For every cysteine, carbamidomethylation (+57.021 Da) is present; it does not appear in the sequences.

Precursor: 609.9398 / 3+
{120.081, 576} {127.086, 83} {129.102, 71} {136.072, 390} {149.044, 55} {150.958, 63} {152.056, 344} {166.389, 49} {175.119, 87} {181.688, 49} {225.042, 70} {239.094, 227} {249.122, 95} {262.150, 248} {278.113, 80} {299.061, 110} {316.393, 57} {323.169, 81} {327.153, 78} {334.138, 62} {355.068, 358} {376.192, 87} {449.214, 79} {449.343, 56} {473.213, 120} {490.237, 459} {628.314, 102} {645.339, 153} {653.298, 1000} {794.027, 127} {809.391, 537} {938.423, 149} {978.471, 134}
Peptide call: GPPQS[Phospho]PVFEGVYNNSR (confident, 99%)
Formula: C77H115N22O28P | Calculated mass: 1826.7989 Da | Mass error: -0.7 ppm | Share of listed intensity explained: 64% | Organism: Homo sapiens | Neutral mass: 1826.798 Da
Peak labels: imm(F) = 120.081, a2 = 127.086, y1 = 175.119, y2 = 262.150, int(YN) = 278.113, int(PPQ) = 323.169, y5++ = 327.153, int(FEG) = 334.138, y3 = 376.192, b5-H3PO4 = 449.214, y4-NH3 = 473.213, y4 = 490.237, b7-H3PO4 = 645.339, y5 = 653.298, y7 = 809.391, y8 = 938.423, b10-H3PO4 = 978.471

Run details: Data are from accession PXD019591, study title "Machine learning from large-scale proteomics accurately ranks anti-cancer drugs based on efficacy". Source organism: Homo sapiens. Urea lysis, trypsin digestion, Oasis HLB desalting, TiO2 phosphopeptide enrichment; LC-MS/MS on Dionex UltiMate 3000 with Q Exactive Plus, 60 min gradient, data-dependent HCD acquisition. Recorded for this sample: material: cancer cell line. Peptides were generated by digestion with trypsin. The instrument used was Q Exactive Plus.